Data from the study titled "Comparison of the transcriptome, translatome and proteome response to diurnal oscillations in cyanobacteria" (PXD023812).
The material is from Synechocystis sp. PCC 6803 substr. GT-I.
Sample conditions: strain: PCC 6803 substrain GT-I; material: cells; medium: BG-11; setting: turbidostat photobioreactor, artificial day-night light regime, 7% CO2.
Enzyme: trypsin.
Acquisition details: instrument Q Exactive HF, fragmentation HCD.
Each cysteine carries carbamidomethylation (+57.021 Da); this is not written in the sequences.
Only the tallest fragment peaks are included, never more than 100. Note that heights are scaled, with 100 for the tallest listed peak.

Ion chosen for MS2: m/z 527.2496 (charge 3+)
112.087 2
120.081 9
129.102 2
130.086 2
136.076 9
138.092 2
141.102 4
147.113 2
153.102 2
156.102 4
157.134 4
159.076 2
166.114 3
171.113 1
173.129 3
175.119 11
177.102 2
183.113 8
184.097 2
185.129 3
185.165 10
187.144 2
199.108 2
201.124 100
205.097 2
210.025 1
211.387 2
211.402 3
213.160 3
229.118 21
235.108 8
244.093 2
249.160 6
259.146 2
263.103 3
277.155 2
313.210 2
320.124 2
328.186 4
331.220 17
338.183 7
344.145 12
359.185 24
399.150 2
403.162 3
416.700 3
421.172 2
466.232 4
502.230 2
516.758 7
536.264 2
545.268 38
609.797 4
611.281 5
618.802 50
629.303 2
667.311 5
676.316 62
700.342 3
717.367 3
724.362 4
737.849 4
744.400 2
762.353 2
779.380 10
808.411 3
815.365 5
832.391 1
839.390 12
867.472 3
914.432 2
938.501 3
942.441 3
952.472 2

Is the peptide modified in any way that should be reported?
No reportable modification.

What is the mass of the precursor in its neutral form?
Evaluating 3 × (m/z − 1.00728) gives 1578.727 Da.

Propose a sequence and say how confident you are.
DLDFGTVDAEADRR
Certainty: 99%

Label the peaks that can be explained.
R-NH3 immonium 112.087, F immonium 120.081, internal GT 159.076, y2++ 166.114, y1 175.119, internal FG-CO 177.102, a2 201.124, internal FG 205.097, b2 229.118, internal DF-CO 235.108, y4++ 259.146, internal DF 263.103, y2-H2O 313.210, internal DFG 320.124, y2 331.220, b3 344.145, y6++ 359.185, y7++ 416.700, internal DFGT 421.172, y8++ 466.232, y9++ 516.758, y10-H2O++ 536.264, y10++ 545.268, y11-H2O++ 609.797, y11++ 618.802, y5-NH3 629.303, y12-H2O++ 667.311, y12++ 676.316, y6-NH3 700.342, y6 717.367, y7-NH3 815.365, y7 832.391, y8-NH3 914.432
Probably mixed in: VLDLSADYR, charge 2, m/z 526.27; its peaks: b2 213.160, b3 328.186, y2 338.183, y5 611.281, y6 724.362, y7 839.390, y8 952.472